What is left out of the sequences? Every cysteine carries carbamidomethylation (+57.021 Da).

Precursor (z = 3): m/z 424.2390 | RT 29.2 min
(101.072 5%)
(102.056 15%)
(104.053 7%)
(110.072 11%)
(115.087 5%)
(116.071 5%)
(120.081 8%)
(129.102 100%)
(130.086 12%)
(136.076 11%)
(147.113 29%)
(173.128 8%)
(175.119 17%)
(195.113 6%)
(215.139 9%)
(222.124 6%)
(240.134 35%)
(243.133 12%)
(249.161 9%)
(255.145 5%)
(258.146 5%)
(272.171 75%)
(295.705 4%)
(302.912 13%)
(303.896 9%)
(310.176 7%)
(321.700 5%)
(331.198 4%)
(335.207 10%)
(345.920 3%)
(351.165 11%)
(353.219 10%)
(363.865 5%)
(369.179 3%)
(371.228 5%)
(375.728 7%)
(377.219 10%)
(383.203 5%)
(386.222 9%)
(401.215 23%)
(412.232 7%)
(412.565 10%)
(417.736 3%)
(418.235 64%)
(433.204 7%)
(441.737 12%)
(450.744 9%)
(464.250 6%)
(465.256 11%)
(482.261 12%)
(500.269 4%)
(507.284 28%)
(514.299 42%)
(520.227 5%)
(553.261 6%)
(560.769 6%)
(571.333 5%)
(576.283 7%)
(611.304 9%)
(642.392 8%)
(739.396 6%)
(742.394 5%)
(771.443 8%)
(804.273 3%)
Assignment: EKLEEKIEPR - 0.99
Modified residues: none | Elemental formula: C55H95N15O19 | Mass error: +1.8 ppm | From protein: Protein PRRC2C (PRRC2C, Q9Y520) | Order not fixed by the main ion series: none
Assigned peaks:
- a1, 102.056
- y1, 175.119
- LE-CO internal, 215.139
- b2-H2O, 240.134
- LE internal, 243.133
- y2-NH3, 255.145
- b2, 258.146
- y2, 272.171
- y5²⁺, 321.700
- b3-H2O, 353.219
- b3, 371.228
- y6-H2O²⁺, 377.219
- y3-H2O, 383.203
- y6²⁺, 386.222
- y3, 401.215
- precursor-H2O³⁺, 418.235
- y7-H2O²⁺, 441.737
- y7²⁺, 450.744
- b4-H2O, 482.261
- b4, 500.269
- y8²⁺, 507.284
- y4, 514.299
- y9²⁺, 571.333
- b5-H2O, 611.304
- y5, 642.392
- b6-H2O, 739.396
- y6, 771.443

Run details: Taxonomy: Homo sapiens. Conditions of this sample: strain: HEK293T; material: cells. The digest was prepared with trypsin. Precursor fragmentation: HCD.